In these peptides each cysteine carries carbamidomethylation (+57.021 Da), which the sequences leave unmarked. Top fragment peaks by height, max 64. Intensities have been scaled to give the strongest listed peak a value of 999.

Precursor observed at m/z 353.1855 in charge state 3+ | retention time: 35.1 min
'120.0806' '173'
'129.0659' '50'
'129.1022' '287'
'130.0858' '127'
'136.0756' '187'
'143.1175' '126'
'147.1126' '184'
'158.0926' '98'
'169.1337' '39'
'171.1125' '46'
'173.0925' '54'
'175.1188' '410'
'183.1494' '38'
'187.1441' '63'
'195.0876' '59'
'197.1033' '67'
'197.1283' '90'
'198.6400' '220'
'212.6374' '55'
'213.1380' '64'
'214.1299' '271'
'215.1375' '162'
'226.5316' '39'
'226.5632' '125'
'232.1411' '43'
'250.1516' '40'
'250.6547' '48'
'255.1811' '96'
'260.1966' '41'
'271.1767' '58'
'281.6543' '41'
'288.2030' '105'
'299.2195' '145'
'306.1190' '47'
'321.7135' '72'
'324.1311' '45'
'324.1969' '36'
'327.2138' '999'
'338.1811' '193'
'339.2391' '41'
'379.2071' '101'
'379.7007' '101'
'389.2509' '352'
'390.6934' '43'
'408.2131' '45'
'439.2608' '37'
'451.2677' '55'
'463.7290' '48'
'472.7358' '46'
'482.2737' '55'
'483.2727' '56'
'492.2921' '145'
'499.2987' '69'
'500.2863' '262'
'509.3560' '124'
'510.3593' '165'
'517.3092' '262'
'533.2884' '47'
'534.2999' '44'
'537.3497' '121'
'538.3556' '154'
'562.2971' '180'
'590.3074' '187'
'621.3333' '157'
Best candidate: LEGHELFGR, near certain
Mods: none; Chemical formula: C47H72N14O14; Source protein: Phosphoglycerate dehydrogenase-like oxidoreductase (Ferpe_0341, H9UAD9); Organism: Fervidobacterium pennivorans; Precursor neutral mass: 1056.535 Da; Order taken from the database: none
Assignments: y1 175.1188 | y2 232.1411 | y3 379.2071 | y4 492.2921 | y5 621.3333 | y6^2+ 379.7007 | y7^2+ 408.2131 | y8^2+ 472.7358 | y1-17 158.0926 | y2-18 214.1299 | y8-18^2+ 463.7290 | a2 215.1375 | Imm-F 120.0806

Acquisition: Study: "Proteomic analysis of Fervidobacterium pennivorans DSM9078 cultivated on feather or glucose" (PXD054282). Organism: Fervidobacterium pennivorans DSM 9078. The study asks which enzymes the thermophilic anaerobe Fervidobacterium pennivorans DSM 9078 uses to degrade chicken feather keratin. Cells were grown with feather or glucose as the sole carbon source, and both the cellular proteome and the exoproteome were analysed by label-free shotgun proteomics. Sample conditions: strain: DSM 9078; genome: CP003260. Proteins were digested with trypsin. Recorded on Orbitrap Exploris 480.